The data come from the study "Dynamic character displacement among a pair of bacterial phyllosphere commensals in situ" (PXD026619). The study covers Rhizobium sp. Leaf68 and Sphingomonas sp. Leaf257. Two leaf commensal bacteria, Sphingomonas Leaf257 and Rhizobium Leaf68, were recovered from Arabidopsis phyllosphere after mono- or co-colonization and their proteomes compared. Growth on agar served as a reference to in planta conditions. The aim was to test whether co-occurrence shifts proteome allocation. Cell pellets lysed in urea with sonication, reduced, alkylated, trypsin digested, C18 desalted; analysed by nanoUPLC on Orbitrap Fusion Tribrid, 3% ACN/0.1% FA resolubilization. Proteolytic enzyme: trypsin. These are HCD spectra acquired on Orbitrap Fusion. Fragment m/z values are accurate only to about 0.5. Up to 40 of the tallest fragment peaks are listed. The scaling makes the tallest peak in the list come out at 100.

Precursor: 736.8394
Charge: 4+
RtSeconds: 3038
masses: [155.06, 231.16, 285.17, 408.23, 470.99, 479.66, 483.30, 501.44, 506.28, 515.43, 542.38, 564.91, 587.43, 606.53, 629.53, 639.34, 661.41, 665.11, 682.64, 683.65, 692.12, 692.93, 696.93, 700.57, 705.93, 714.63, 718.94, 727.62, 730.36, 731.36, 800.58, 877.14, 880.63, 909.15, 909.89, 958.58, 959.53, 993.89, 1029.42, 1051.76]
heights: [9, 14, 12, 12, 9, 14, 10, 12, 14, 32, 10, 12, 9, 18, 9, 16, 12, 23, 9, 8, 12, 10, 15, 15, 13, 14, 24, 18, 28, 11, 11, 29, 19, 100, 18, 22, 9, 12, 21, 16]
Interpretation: GRGPDSC(+57.02)IDAVGC(+57.02)EAAAHGAADAVM(+15.99)DKVK
P(correct): 90%
Formula: C118H194N38O44S3 | Theoretical neutral mass: 2943.3273 Da | Precursor mass error: +0.4 ppm | Explained intensity: 55% | Bonds covered: 10 of 28 | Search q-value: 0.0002
Identified fragments: 479.66 b9++, 483.30 b5, 515.43 b10++, 564.91 b11++, 587.43 y17+++, 606.53 y18+++, 629.53 y12++, 665.11 y13++, 700.57 y14++, 730.36 b7, 731.36 b7 M+1, 880.63 y17++, 909.15 y18++, 958.58 y19++ or b9, 993.89 y20++, 1029.42 b10, 1051.76 y21++